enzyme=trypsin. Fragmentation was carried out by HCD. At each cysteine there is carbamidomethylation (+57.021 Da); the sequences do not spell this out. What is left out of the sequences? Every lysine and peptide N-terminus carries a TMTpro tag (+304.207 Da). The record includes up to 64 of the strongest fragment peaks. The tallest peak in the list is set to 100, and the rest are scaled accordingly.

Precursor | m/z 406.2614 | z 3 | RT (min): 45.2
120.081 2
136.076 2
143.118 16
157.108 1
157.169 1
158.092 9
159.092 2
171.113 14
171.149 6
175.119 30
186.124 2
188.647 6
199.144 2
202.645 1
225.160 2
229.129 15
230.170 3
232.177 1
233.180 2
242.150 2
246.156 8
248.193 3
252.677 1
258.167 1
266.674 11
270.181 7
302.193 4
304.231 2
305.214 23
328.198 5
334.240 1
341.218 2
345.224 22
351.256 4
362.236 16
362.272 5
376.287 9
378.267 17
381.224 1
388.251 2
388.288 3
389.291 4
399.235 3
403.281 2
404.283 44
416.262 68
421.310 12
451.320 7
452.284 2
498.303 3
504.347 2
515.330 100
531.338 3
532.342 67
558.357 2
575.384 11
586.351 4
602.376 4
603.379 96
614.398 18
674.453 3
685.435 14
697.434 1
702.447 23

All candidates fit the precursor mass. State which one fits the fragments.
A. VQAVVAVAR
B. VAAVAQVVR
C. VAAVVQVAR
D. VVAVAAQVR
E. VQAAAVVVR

A, sequence VQAVVAVAR. Ion types: b and y; matched: 12 for A, 2 for B, 4 for C, 2 for D and 6 for E.

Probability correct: 0.99
What each peak is: 515.330 = y(5); 603.379 = b(3); 416.262 = y(4); 532.342 = b(2); 404.283 = b(1); 175.119 = y(1); 702.447 = b(4); 305.214 = tag ion; 345.224 = y(3); 614.398 = y(6); 143.118 = AV-CO internal; 229.129 = y(2)-NH3; 685.435 = y(7); 171.113 = AV internal; 575.384 = a(3); 376.287 = a(1); 158.092 = y(1)-NH3; 246.156 = y(2); 270.181 = AVV internal; 171.149 = VV-CO internal; 328.198 = y(3)-NH3; 586.351 = b(3)-NH3; 674.453 = a(4); 399.235 = y(4)-NH3; 498.303 = y(5)-NH3; 341.218 = AVVA internal; 199.144 = VV internal; 242.150 = AVA internal; 504.347 = a(2); 157.108 = y(1)-H2O; 258.167 = y(5)++